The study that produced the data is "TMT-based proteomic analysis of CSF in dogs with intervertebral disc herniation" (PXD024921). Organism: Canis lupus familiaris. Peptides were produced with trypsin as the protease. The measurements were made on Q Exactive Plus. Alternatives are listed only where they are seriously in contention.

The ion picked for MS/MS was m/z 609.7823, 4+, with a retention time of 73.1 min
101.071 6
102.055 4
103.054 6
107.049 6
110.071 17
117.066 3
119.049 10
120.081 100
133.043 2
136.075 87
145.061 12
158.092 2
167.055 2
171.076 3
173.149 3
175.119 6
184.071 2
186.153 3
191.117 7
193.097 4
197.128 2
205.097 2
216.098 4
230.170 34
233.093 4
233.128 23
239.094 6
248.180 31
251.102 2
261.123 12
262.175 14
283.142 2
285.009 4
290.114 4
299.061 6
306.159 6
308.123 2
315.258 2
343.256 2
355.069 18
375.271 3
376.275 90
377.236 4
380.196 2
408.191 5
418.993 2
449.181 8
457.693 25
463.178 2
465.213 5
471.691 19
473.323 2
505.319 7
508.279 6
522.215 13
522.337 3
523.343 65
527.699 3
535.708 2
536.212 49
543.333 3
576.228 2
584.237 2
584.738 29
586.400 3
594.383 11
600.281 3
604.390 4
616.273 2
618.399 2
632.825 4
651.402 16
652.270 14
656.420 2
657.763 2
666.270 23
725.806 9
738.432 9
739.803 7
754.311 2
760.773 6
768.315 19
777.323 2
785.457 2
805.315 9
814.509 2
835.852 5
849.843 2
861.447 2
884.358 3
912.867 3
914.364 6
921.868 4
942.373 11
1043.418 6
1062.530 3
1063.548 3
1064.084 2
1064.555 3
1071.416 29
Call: (tmt)-C(cam)AC(cam)SN(-nh3)HEPYFGYSGAFK(tmt)
Certainty: 0.70
Peak annotations: imm F 120.08, y1 376.28, imm Y 136.08, y2 523.34, b7++ 536.21, whole tag 230.17, b7 1071.42, b8++ 584.74, int. PY-CO 233.13, b9++ 666.27, b11++ 768.32, b6++ 471.69, imm H 110.07, y4 651.40, y2++ 262.18, int. PY 261.12, int. SG 145.06, y3 594.38, b6 942.37, b5 805.32, y5 738.43, b10++ 739.80, a7 1043.42, int. PYF 408.19, int. PYFG 465.21, int. SGA 216.10, int. YS-H2O 233.09, int. GYS-H2O 290.11, imm E 102.06, b14++ 921.87, int. SG-CO 117.07, b13-H2O++ 884.36, b14-H2O++ 912.87, b7-NH3++ 527.70, imm C(cam) 133.04, int. FG 205.10, b12++ 849.84, b6-NH3++ 463.18, a5 777.32, int. YS 251.10, b8-NH3++ 576.23, b9-NH3++ 657.76, int. GYS 308.12